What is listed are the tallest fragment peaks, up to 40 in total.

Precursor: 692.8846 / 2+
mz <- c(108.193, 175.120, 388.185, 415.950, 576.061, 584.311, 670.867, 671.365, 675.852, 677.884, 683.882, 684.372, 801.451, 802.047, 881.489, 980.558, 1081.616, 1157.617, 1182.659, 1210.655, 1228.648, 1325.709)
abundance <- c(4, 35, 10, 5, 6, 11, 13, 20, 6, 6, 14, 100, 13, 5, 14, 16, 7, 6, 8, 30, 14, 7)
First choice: RAVQESPIVTER (0.99)
Modifications: none
Calculated mass: 1383.7470 Da
Precursor mass error: +5.5 ppm
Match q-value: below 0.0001
From protein: Alanine--tRNA ligase (alaS, A0A8S0WYL7)
Stretches of unproven order: V3-E5, S6-I8
Peak assignments: 175.120 (y1); 388.185 (y3-17); 584.311 (b5); 683.882 (precursor-18^2); 684.372 (precursor-17^2); 801.451 (y7); 881.489 (b8); 980.558 (b9); 1081.616 (b10); 1157.617 (y10); 1182.659 (a11); 1210.655 (b11); 1228.648 (y11)

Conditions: Source organism: Acididesulfobacillus acetoxydans. The sample: strain: DSM 29876; material: cells; medium: anoxic basal medium with glycerol and yeast extract; time: mid-exponential phase; treatment: nitrate as electron acceptor (20 mM nitrate). Proteolysis was carried out with trypsin. Mass spectrometer Orbitrap Exploris 480, fragmentation HCD.